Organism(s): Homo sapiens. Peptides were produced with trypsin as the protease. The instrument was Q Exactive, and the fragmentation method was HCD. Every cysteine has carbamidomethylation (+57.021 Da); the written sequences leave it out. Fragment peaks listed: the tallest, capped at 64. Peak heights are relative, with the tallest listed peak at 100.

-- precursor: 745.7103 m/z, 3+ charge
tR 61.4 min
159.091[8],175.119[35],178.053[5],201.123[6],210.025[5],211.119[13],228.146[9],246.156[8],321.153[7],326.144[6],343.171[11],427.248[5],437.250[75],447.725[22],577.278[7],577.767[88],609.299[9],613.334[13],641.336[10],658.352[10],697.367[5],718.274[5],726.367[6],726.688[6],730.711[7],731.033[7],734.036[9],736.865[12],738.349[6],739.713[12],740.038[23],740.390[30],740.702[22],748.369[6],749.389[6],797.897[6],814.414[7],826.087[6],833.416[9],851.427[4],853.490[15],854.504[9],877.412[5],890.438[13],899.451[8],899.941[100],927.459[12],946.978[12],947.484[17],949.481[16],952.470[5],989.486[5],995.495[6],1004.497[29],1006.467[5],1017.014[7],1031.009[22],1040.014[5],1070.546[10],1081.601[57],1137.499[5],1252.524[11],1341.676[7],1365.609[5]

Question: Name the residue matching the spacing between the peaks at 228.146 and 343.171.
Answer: The observed gap, 115.025, agrees with the residue mass of aspartate (D), 115.027.

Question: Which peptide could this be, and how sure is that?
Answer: ARDINAVLIDMERQ[Deamidated]GDVYR
Conf.: confident

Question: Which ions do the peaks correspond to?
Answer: 175.119 (y1), 211.119 (b2-NH3), 228.146 (b2), 321.153 (y2-NH3), 326.144 (b3-NH3), 343.171 (b3), 427.248 (b8++), 437.250 (y3), 447.725 (y7++), 577.767 (y9++), 609.299 (y5), 641.336 (b6), 738.349 (y6), 739.713 (parent-H2O+++), 740.038 (parent-NH3+++), 740.390 (b13-H2O++), 748.369 (y12++), 749.389 (b13++), 797.897 (y13++), 833.416 (y14++), 853.490 (b8), 877.412 (y7-NH3), 890.438 (y15++), 899.941 (b16++), 946.978 (y16++), 947.484 (y16++ M+1), 949.481 (b17++), 995.495 (y17-H2O++), 1004.497 (y17++), 1006.467 (y8-NH3), 1031.009 (b18++), 1081.601 (b10), 1137.499 (y9-NH3), 1252.524 (y10-NH3), 1341.676 (b12), 1365.609 (y11-NH3)

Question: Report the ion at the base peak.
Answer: m/z 899.941: b16++, the first 16 residues (ARDINAVLIDMERQGD), charge 2+.